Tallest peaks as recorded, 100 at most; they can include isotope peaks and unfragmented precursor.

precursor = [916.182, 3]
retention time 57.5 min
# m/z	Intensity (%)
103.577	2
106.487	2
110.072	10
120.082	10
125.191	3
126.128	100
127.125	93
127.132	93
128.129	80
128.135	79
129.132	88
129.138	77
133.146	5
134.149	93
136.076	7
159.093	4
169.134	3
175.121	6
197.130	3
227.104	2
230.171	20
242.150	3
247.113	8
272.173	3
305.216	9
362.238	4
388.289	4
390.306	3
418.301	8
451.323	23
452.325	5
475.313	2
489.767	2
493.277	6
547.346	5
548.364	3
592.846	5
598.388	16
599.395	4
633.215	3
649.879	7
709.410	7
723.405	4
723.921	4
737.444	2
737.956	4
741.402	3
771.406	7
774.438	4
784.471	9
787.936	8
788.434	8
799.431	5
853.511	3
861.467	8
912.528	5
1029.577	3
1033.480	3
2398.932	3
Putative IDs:
* (tmtpro)-GK(tmtpro)FQDNFEFIQWFK(tmtpro) (prob. 0.99)
PTMs: a TMTpro tag on the N-terminus, a TMTpro tag on K2 and a TMTpro tag on K14 | Formula: C114[13C]21H195N23[15N]6O31 | Source protein: Microtubule-associated protein RP/EB family member 3 (Mapre3, Q6PER3) | Location: 99-112 | Protein's organism: Mus musculus | Residues the ladder does not order: K2-D5
Explained peaks:
reporter	126.128
reporter	127.132
reporter	134.149
reporter	127.125
reporter	129.132
reporter	128.129
reporter	128.135
reporter	129.138
y1	451.323
y2	598.388
immonium F	120.082
intact tag	305.216
y3	784.471
b9++	861.467
b8++	787.936
b8++ 13C	788.434
b6++	649.879
reporter	133.146
y4	912.528
b5++	592.846
y1 13C	452.325
immonium W	159.093
y2 13C	599.395
b1	362.238
b7++	723.405

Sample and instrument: Taxon: Mus musculus. Experimental condition: material: medial prefrontal cortex. Proteolytic enzyme: trypsin. The mass spectrometer used for acquisition was Orbitrap Fusion Lumos.